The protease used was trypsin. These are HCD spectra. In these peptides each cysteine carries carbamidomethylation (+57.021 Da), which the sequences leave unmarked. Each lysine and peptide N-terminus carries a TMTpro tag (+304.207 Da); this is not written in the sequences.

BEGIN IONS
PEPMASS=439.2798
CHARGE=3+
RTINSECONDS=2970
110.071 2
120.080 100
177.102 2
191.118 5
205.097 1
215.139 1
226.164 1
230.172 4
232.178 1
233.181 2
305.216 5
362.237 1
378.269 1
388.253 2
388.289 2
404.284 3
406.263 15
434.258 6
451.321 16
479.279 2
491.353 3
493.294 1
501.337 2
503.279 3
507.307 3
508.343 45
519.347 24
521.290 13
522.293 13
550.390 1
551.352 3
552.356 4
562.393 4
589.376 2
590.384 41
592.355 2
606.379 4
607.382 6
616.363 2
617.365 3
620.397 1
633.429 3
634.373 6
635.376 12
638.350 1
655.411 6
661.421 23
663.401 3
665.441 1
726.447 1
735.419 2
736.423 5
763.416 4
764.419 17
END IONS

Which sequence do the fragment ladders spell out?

The uncharged mass of the precursor at m/z 439.2798 (3+) is 1314.818 Da.

The y-ion series, read from the C-terminus, with a start of 19.018 (water plus a proton):
y1 451.321: +432.303 = K(+304.21)
y2 508.343: +57.022 = G
y3 655.411: +147.068 = F
y4 726.447: +71.036 = A
End of the y ladder to MH+: 589.38 = a gap of unknown composition

Reading the b ions from the N-terminus, with a proton (1.007) as the start:
b1 406.263: +405.256 = T with the terminal +304.21
b2 519.347: +113.084 = L/I
b3 590.384: +71.037 = A
b4 661.421: +71.037 = A
The whole peptide (MH+ - H2O) lies 636.39 above the last b ion, matching a gap of unknown composition

Match: TLAAFGK, calculated mass 1314.816 Da. The ladders do not distinguish L from I.

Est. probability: 99%
Identified fragments:
y1+ 451.321
y1++ 226.164
y2+ 508.343
y3+ 655.411
y4+ 726.447
b1+ 406.263
b2+ 519.347
b3+ 590.384
b4+ 661.421
b2-H2O+ 501.337
a1+ 378.269
a2+ 491.353
a3+ 562.393
a4+ 633.429
internal FG-CO 177.102
internal FG 205.097
imm. F 120.080
cleaved tag 305.216